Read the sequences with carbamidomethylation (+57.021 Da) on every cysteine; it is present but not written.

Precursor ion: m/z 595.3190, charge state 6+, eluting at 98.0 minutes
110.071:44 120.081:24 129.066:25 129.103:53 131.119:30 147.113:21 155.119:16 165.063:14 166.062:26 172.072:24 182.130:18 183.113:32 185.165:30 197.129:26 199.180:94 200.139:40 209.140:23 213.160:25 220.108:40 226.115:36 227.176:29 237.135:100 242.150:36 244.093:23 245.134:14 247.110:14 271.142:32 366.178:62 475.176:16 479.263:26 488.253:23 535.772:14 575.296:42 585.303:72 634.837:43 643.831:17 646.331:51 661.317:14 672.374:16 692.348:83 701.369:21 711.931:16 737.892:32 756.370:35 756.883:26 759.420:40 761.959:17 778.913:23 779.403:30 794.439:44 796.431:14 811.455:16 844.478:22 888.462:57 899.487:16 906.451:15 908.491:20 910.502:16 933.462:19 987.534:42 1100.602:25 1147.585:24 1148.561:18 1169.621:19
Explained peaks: 147.113 y1; 575.296 y4; 646.331 y5; 759.420 y6; 888.462 y7; 987.534 y8; 1100.602 y9; 672.374 y11^2; 737.892 y12^2; 794.439 y13^2; 237.135 b2; 366.178 b3; 479.263 b4; 585.303 b9^2; 634.837 b10^2; 692.348 b11^2; 756.370 b12^2; 129.103 y1-18; 899.487 y15-17^2; 209.140 a2; 185.165 int VL-28; 199.180 int LI-28; 213.160 int VL; 227.176 int LI; 242.150 int QI; 244.093 int DQ; 245.134 int LM; 488.253 int LMDK; 110.071 imm H
Potential peptides:
1) VHELIERYEVDQQIQVLMDKLVELAHQYK [99%]
Mods: none; Formula: C160H256N42O48S; Calculated monoisotopic mass: 3565.8603 Da; Explained intensity: 61%; Taxon: Homo sapiens; Neutral mass: 3565.870 Da

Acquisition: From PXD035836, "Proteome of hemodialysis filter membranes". The sample material stems from Homo sapiens. Sample details: material: hemodialysis membrane eluate; clinical group: end stage renal disease; treatment: hemodialysis; extract: chaotropic buffer elution; time: day 5; method: Orbitrap Exploris 480 with FAIMS. Protein cleavage by trypsin. Fragmentation used: HCD.